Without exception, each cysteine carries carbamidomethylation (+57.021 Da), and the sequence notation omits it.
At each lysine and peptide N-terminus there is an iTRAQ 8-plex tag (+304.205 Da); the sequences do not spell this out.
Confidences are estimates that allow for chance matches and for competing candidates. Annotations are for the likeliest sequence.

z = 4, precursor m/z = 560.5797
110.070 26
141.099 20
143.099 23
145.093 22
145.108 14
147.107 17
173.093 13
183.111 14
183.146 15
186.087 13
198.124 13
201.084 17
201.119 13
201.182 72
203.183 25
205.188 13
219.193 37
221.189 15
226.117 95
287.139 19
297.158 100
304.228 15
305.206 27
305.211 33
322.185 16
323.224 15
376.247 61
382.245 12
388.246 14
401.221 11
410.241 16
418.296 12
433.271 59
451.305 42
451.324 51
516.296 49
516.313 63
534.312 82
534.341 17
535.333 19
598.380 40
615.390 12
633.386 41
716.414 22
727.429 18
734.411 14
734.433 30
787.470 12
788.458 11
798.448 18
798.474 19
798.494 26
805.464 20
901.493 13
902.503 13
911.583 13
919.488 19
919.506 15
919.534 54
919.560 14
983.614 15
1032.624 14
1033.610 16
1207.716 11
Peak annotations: 451.324 y1 +K; 598.380 y2 +F; 727.429 y3 +E; 798.474 y4 +A; 1207.716 y8; 376.247 b1 +A; 433.271 b2 +G; 534.312 b3 +T; 633.386 b4 +V; 734.433 b5 +T; 805.464 b6 +A; 919.506 b7 +N; 516.313 b3-18; 716.414 b5-18; 787.470 b6-18; 901.493 b7-18; 902.503 b7-17; 410.241 int. IPQA; 305.211 tag ion
Candidate peptides: {"AGTVTANIPQAIAEFK": "99%"}
Mods: only the fixed ones
Chemical formula: C87[13C]14H167N25[15N]2O29
Calculated monoisotopic mass: 2238.2833 Da
Precursor mass error: +2.8 ppm
Cleavages seen: 12 of 15
Neutral mass: 2238.290 Da
Residues the ladder does not order: P9-I12

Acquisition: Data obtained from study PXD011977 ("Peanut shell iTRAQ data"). Organism of origin: Arachis hypogaea. Recorded for this sample: run type: fraction series; material: shell; extract: high-pH reversed-phase peptide fraction; itraq channels: mixed treatment conditions. Proteolysis was carried out with trypsin. The mass spectrometer used for acquisition was TripleTOF 5600.